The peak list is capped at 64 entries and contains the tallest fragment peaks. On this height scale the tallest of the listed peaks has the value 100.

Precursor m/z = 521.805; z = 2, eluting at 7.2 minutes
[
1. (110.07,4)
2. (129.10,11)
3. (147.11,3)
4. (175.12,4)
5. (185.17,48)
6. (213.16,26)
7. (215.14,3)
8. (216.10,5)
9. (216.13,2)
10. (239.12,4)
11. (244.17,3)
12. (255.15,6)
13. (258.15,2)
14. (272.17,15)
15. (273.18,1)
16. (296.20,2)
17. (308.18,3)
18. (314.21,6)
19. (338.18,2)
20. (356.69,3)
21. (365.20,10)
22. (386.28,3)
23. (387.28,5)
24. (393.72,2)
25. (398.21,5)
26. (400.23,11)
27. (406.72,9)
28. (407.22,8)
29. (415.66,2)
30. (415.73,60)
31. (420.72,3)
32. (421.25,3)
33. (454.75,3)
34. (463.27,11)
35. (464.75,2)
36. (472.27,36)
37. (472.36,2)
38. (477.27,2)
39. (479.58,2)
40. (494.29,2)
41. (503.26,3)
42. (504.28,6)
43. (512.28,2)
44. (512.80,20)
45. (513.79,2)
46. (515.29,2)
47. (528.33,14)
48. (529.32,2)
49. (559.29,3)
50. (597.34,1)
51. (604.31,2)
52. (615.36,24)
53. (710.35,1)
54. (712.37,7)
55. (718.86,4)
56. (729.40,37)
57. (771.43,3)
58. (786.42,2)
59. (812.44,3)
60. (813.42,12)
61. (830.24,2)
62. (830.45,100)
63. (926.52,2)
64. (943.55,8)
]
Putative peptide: VLTNSKQPR (firm, 99%)
Formula: C44H79N15O14
Bond coverage: 8 of 8
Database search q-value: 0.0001
Protein match: Large ribosomal subunit protein uL24 (rpl24, Q6LXE2)
Location: 2-10
Taxon: Methanococcus maripaludis
Measured neutral mass: 1041.595 Da
Residues whose order the peaks leave open: none
Fragment ions:
| m/z | ion |
|---|---|
| 175.12 | y1 |
| 185.17 | a2 |
| 213.16 | b2 |
| 215.14 | LT internal |
| 216.10 | TN internal |
| 216.13 | SK internal |
| 255.15 | y2-NH3 |
| 272.17 | y2 |
| 296.20 | b3-H2O |
| 308.18 | y5(2+) |
| 314.21 | b3 |
| 356.69 | y6-NH3(2+) |
| 365.20 | y6(2+) |
| 400.23 | y3 |
| 406.72 | y7-H2O(2+) |
| 407.22 | y7-NH3(2+) |
| 415.73 | y7(2+) |
| 463.27 | y8-H2O(2+) |
| 472.27 | y8(2+) |
| 512.80 | prec-H2O(2+) |
| 515.29 | b5 |
| 528.33 | y4 |
| 615.36 | y5 |
| 712.37 | y6-NH3 |
| 729.40 | y6 |
| 771.43 | b7 |
| 812.44 | y7-H2O |
| 813.42 | y7-NH3 |
| 830.45 | y7 |

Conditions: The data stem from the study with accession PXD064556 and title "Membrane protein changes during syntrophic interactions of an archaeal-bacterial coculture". Species in the dataset: Nitratidesulfovibrio vulgaris str. Hildenborough and Methanococcus maripaludis S2. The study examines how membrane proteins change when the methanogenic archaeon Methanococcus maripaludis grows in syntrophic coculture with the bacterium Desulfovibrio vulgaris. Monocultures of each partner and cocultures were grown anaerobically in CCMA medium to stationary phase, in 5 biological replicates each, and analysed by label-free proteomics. Conditions of this sample: treatment: monoculture; material: whole cells; medium: CCMA medium, anaerobic, 37 °C; time: stationary phase. Peptides were generated by digestion with trypsin. Acquired on Orbitrap Exploris 480 with HCD.